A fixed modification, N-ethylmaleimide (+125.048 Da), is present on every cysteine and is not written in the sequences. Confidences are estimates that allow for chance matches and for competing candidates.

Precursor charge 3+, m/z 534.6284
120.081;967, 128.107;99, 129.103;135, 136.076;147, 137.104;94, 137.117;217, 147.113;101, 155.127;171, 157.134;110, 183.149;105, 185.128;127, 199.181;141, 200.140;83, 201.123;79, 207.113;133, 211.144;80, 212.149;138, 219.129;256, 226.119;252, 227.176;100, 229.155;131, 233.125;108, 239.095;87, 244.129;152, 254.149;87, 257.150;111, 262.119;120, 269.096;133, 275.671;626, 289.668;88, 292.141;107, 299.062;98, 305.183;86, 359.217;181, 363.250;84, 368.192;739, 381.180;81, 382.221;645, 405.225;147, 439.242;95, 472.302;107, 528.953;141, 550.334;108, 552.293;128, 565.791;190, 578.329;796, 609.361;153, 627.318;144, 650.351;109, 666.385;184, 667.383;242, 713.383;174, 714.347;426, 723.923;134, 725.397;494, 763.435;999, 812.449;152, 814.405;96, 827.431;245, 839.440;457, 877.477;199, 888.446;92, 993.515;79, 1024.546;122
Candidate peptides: {"SR[Label:13C(6)15N(4)]NPLFNPGHIFGK[Label:13C(6)15N(2)]": "99%"}
Chemical formula: C61[13C]12H110N16[15N]6O18; Calculated mass: 1600.8593 Da; Precursor mass error: +2.5 ppm; Matched intensity: 61%; Bond coverage: 12 of 13; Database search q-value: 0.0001; From protein: Complex I assembly factor Egm, mitochondrial (Egm, Q5U117); Observed mass: 1600.863 Da
Matched peaks: 120.081 is Imm-F; 137.117 is y1-H2O; 155.127 is y1; 183.149 is internal-PL-CO; 211.144 is internal-PL; 212.149 is y2; 233.125 is b4++; 254.149 is b2; 262.119 is internal-FN; 289.668 is b5++; 292.141 is internal-PGH; 305.183 is y5++; 359.217 is y3; 368.192 is b3; 382.221 is y7++; 405.225 is internal-PGHI; 439.242 is y8++; 472.302 is y4; 528.953 is prec-NH3+++; 550.334 is a5; 552.293 is internal-PGHIF; 565.791 is b10++; 578.329 is b5; 609.361 is y5; 666.385 is y6; 725.397 is b6; 763.435 is y7; 839.440 is b7; 877.477 is y8; 993.515 is b9; 1024.546 is y9

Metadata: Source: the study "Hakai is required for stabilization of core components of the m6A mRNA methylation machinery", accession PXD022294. Species: Drosophila melanogaster. The sample: strain: S2R+; material: cells; silac mix: Hakai knockdown (heavy) vs lacZ control knockdown (light), forward. Proteolytic enzyme: trypsin. How were the spectra acquired? On Q Exactive Plus, using HCD.